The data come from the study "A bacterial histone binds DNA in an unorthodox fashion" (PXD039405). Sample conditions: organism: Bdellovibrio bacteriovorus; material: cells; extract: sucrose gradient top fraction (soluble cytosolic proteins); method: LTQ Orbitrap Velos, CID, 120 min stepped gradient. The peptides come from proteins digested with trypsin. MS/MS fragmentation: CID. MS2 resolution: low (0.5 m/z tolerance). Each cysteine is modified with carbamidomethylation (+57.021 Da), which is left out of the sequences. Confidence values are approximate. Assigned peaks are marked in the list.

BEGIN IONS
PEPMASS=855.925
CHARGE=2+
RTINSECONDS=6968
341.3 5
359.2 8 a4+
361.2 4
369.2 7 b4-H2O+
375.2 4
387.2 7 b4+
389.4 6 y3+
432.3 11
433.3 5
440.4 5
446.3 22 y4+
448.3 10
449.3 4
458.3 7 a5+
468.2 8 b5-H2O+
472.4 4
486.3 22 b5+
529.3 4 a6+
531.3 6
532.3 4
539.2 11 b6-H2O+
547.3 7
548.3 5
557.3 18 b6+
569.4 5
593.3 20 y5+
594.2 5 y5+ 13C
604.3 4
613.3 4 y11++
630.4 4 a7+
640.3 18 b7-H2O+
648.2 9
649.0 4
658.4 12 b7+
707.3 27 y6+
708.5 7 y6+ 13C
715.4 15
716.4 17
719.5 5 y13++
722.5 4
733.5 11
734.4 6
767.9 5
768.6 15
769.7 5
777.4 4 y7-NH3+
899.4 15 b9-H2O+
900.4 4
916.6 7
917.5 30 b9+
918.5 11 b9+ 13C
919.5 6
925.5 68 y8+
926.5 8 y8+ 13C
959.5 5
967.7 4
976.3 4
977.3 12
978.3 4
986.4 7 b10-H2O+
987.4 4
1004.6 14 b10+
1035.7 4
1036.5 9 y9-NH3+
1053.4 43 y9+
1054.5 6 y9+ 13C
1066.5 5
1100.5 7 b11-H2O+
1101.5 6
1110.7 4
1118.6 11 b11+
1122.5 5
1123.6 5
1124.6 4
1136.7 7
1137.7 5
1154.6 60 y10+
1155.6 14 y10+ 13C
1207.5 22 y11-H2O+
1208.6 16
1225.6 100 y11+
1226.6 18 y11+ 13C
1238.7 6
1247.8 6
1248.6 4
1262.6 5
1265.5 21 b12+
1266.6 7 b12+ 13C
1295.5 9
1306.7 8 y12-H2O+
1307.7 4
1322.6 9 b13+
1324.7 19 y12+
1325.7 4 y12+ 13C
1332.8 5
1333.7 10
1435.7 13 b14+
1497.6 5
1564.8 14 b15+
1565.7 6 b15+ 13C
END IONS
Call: GDTLVATQMSNFGLEK
Confidence: firm
Next best: none
Modified residues: none
Chemical formula: C73H119N19O26S
Theoretical neutral mass: 1709.8294 Da
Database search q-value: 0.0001
Source protein: Phosphoglucosamine mutase (glmM, Q6MLS4)
Taxon: Bdellovibrio bacteriovorus
Measured neutral mass: 1709.835 Da